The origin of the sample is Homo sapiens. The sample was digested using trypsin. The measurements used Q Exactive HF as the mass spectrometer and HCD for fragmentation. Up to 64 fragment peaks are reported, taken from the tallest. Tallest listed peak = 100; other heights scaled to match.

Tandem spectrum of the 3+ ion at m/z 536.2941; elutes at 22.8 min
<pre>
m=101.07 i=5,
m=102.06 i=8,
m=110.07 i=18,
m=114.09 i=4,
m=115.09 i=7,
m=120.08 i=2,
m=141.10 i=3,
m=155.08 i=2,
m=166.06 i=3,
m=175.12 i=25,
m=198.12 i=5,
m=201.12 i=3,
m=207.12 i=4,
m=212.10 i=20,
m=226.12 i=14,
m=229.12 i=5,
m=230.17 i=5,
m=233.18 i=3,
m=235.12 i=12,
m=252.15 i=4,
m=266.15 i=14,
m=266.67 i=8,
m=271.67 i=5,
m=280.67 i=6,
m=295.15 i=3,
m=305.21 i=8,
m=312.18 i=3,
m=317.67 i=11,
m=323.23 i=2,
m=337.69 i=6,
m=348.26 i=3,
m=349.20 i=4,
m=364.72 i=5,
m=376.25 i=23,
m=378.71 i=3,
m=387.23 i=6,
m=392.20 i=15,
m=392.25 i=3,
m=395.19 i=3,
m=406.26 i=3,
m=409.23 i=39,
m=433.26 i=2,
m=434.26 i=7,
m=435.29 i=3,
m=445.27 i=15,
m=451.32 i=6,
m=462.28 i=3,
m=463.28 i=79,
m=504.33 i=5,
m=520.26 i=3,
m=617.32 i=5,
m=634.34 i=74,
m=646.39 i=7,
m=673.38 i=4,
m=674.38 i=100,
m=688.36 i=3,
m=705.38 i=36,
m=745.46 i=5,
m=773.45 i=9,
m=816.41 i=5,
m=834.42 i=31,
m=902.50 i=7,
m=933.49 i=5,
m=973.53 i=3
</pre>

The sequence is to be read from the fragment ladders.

With m/z 536.2941 and charge 3+, the precursor has a neutral mass of 1605.860 Da.

y series from the C-terminal end, starting value H2O + H+ (19.018):
y1 175.12: +156.10 = R
y2 312.18: +137.06 = H
y3 409.23: +97.05 = P
y5 634.34: +225.11 = a gap that may be P + Q (this step gives no order)
y6 705.38: +71.04 = A
y7 834.42: +129.04 = E
y8 933.49: +99.07 = V
Subtracting the last y ion from MH+: 673.38 = a stretch that the mass alone does not identify

b ladder (N-terminus first), start = proton (1.007):
b1 376.25: +375.24 = A with the terminal +304.21
b2 463.28: +87.03 = S
b4 674.38: +211.10 = a gap that may be N + P (this step gives no order)
b5 773.45: +99.07 = V
b6 902.50: +129.05 = E
b7 973.53: +71.03 = A

Sequence with mass gaps: [+304.2071]-AS<211.10>VEA<225.11>PHR.

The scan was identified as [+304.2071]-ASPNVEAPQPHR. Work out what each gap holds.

211.10 = PN (calculated 211.096)
225.11 = PQ (calculated 225.111)
Total: 1605.855 Da calculated, 1605.860 Da from the precursor.

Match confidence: 99%
Ion assignments: immonium Q = 101.07 | immonium E = 102.06 | immonium H = 110.07 | y1 = 175.12 | internal PQ-CO = 198.12 | internal VE-CO = 201.12 | internal PH-CO = 207.12 | internal PN = 212.10 | internal PQ = 226.12 | internal VE = 229.12 | internal PH = 235.12 | y2-NH3 = 295.15 | cleaved tag = 305.21 | y2 = 312.18 | y5²⁺ = 317.67 | a1 = 348.26 | b1 = 376.25 | y3-NH3 = 392.20 | y3 = 409.23 | a2 = 435.29 | b2-H2O = 445.27 | b2 = 463.28 | y4-NH3 = 520.26 | y5-NH3 = 617.32 | y5 = 634.34 | a4 = 646.39 | b4 = 674.38 | y6-NH3 = 688.36 | y6 = 705.38 | a5 = 745.46 | b5 = 773.45 | y7-H2O = 816.41 | y7 = 834.42 | b6 = 902.50 | y8 = 933.49 | b7 = 973.53